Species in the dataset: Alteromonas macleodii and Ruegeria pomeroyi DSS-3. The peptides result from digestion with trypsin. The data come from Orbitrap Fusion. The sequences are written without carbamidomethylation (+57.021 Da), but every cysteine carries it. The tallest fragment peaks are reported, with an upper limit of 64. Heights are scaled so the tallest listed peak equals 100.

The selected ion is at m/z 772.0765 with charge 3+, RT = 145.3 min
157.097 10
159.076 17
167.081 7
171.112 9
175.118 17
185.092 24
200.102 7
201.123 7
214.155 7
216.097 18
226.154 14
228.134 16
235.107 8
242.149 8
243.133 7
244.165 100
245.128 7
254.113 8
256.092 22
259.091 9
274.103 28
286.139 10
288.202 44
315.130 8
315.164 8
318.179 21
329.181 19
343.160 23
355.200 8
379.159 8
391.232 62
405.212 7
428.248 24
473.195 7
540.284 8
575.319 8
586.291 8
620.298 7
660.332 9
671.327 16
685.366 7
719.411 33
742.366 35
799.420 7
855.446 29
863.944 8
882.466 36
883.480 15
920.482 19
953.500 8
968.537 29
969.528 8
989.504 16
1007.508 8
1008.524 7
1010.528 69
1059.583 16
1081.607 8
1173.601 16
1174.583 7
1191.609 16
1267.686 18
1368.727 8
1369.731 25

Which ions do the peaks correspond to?
171.11	b2
226.15	y2-H2O
242.15	IGA internal
244.17	y2
286.14	b3
315.16	a4
318.18	GIF internal
329.18	SQI internal
343.16	b4
379.16	YSQ internal
391.23	y3
405.21	GLFS internal
660.33	b7
719.41	y6
882.47	y7
920.48	b9
953.50	y8
989.50	b10-H2O
1007.51	b10
1010.53	y9
1173.60	b12-H2O
1191.61	b12

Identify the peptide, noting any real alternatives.
1) LGDGIFGLFSPSIGAYSQIFPK (almost certain)
Probable co-eluting peptide: ASDAQLEEVTDALLLAMHDLR (3+, m/z 771.06): b2 159.08, y1 175.12, b3 274.10, y2 288.20, b5 473.20, y4 540.28, y5 671.33, y6 742.37, y7 855.45, y8 968.54, y11 1267.69, y12 1368.73